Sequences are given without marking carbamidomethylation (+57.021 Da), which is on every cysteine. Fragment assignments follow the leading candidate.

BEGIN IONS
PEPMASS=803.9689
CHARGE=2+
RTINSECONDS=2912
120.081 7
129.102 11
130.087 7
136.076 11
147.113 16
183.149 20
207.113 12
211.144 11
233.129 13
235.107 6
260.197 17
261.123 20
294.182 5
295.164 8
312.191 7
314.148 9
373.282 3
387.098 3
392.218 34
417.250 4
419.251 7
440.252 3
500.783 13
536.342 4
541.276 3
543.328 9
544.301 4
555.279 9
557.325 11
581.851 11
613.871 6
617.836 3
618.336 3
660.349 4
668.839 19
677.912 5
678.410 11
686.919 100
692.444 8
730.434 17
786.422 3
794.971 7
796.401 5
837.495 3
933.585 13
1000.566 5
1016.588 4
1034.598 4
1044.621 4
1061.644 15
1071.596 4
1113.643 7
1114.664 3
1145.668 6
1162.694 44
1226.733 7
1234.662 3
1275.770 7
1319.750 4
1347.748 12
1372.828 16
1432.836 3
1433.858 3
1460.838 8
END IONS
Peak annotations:
120.081: Imm-F
129.102: y1-H2O+
130.087: y1-NH3+
136.076: Imm-Y
147.113: y1+
183.149: internal PI-CO
207.113: a2+
211.144: internal PI
235.107: b2+
260.197: y2+
294.182: internal PIT-H2O
312.191: internal PIT
314.148: b3-H2O+
373.282: y3+
440.252: internal PITQ
536.342: y4+
581.851: y9++
617.836: b10++
618.336: b10++ iso1
677.912: y11-H2O++
678.410: y11-NH3++
686.919: y11++
692.444: y5+
730.434: y12++
794.971: parent-H2O++
933.585: y7+
1044.621: y8-NH3+
1061.644: y8+
1071.596: b9+
1145.668: y9-NH3+
1162.694: y9+
1234.662: b10+
1275.770: y10+
1319.750: a11+
1347.748: b11+
1372.828: y11+
1432.836: a12+
1460.838: b12+
Likeliest peptide: FSPITQQLRYLLK
Confidence: 99%
Chemical formula: C76H123N19O19
Calculated mass: 1605.9243 Da
Precursor error: -0.6 ppm
Neutral mass: 1605.923 Da
Order not fixed by the main ion series: Q7-L8

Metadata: Experimental condition: run type: standard. Method used for fragmentation: HCD. Material: synthetic peptides.